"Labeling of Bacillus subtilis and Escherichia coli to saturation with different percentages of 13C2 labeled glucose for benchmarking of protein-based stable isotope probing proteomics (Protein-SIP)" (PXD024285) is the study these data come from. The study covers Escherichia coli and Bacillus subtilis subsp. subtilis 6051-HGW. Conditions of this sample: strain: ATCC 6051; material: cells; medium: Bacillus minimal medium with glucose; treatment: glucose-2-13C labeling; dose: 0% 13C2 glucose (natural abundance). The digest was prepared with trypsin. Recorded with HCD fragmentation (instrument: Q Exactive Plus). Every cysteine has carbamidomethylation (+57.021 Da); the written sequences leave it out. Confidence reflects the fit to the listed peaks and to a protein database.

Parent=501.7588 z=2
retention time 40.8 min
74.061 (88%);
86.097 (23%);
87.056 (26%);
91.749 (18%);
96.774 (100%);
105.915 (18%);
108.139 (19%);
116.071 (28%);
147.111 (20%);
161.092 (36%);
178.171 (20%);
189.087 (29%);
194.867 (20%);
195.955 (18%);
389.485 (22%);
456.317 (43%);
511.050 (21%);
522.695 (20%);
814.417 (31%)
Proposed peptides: {"TSNDEPLVK": "good"}
Modified residues: none
Elemental formula: C42H71N11O17
Monoisotopic mass: 1001.5029 Da
Bonds covered: 3 of 8
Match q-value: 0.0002
Source protein: Bifunctional protein PyrR (pyrR, P39765)
Position in protein: 80-88
Observed mass: 1001.503 Da
Assigned peaks: 74.061 a1, 86.097 imm(L/I), 87.056 imm(N), 147.111 y1, 161.092 a2, 189.087 b2, 456.317 y4, 814.417 y7